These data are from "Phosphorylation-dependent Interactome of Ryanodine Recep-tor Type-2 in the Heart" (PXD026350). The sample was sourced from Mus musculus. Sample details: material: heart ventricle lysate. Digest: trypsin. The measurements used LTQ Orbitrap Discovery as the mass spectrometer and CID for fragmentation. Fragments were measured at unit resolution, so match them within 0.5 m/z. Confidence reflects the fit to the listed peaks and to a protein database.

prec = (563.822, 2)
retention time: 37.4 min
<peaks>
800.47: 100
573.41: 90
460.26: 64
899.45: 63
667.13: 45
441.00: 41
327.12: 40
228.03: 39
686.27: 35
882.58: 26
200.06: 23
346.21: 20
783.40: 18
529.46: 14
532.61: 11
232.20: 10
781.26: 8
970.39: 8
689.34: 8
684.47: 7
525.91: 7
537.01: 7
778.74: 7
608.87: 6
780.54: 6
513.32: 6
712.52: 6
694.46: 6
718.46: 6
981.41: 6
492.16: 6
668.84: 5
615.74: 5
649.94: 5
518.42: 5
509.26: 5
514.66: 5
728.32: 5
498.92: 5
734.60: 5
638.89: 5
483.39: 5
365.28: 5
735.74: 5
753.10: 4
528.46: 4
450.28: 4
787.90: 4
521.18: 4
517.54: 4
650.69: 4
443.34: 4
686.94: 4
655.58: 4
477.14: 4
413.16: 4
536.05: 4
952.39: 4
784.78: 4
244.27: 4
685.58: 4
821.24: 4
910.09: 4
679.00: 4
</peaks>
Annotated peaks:
232.20: y2
346.21: y3
460.26: y4
573.41: y5
686.27: y6
800.47: y7
899.45: y8
970.39: y9
228.03: b2
327.12: b3
441.00: b4
667.13: b6
781.26: b7
783.40: y7-NH3
200.06: a2
413.16: a4
Best match: [+57.0215]-VAVNILNNGR [75%]
Neutral mass: 1125.629 Da